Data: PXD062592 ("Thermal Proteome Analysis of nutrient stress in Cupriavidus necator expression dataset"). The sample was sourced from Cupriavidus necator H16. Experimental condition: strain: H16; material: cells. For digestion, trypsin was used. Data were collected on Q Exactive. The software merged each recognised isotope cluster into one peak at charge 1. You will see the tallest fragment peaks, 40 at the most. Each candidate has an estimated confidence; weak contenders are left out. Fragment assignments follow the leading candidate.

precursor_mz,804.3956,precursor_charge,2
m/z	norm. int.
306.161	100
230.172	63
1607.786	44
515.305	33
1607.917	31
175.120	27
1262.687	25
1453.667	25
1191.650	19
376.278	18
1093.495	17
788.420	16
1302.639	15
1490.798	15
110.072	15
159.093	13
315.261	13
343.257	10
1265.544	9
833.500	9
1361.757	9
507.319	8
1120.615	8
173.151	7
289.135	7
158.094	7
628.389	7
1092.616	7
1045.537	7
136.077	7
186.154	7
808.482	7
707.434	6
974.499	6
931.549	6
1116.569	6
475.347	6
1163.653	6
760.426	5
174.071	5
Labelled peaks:
  175.12 y1
  306.16 y2
  1093.50 y9
  1265.54 y11
  343.26 b1
  515.31 b3
  628.39 b4
  788.42 b5
  974.50 b6
  1045.54 b7
  1116.57 b8
  1302.64 b10
  158.09 y1-NH3
  289.14 y2-NH3
  315.26 a1
  760.43 a5
  1607.79 prec
  159.09 imm W
  230.17 intact tag
Hits:
* (tmt)-IGDLC(cam)WAAADMR (confidence 0.99)
Mods: a TMT 6/10/11-plex tag on the N-terminus and carbamidomethylation on C5
Formula: C66[13C]4H111N18[15N]O20S2
Share of listed intensity explained: 62%
Bond coverage: 9 of 11
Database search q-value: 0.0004
Organism: Cupriavidus necator
Order taken from the database: G2-D3, A9-D10